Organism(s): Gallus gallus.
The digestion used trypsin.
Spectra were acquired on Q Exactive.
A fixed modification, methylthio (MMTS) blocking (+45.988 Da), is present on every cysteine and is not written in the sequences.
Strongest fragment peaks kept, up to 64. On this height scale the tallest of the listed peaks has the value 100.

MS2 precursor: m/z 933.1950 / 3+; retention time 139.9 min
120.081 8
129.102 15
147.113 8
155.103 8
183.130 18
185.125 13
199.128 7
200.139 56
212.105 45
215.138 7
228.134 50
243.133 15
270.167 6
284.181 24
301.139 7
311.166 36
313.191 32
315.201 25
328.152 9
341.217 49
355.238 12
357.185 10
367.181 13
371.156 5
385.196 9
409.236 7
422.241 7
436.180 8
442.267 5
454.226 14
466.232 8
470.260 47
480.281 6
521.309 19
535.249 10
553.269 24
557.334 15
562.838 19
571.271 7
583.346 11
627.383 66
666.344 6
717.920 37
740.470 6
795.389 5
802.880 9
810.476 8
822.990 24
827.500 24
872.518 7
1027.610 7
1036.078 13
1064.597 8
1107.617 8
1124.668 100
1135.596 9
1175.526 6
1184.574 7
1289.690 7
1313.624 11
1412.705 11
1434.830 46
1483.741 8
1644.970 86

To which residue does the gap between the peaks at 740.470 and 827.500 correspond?
For a gap of 87.030, the match is serine (S), with residue mass 87.032.

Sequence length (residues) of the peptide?
Residue count: 27.

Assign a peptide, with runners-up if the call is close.
NLLEISGPETVPLPNVPSISIPSKPAK 0.99

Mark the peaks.
129.102 is y1-18 | 147.113 is y1 | 200.139 is a2 | 212.105 is int(PN) | 215.138 is int(LE-28) | 228.134 is b2 | 243.133 is int(LE) | 315.201 is y3 | 328.152 is int(PET) | 341.217 is b3 | 371.156 is int(SGPE) | 422.241 is int(PLPN) | 442.267 is a4 | 470.260 is b4 | 521.309 is int(PLPNV) | 562.838 is y11^2 | 583.346 is b5 | 627.383 is y6 | 717.920 is y14^2 | 740.470 is y7 | 810.476 is y8-17 | 822.990 is y16^2 | 827.500 is y8 | 872.518 is y17^2 | 1027.610 is y10 | 1064.597 is y21^2 | 1124.668 is y11 | 1135.596 is b11-18 | 1434.830 is y14 | 1644.970 is y16

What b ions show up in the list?
b2, b3, b4 and b5.

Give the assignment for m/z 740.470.
m/z 740.470 is assigned as y7, that is, the last 7 residues (IPSKPAK), charge 1+.

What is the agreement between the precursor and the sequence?
Taking 933.1952 as the calculated m/z, the error equals -0.2 ppm.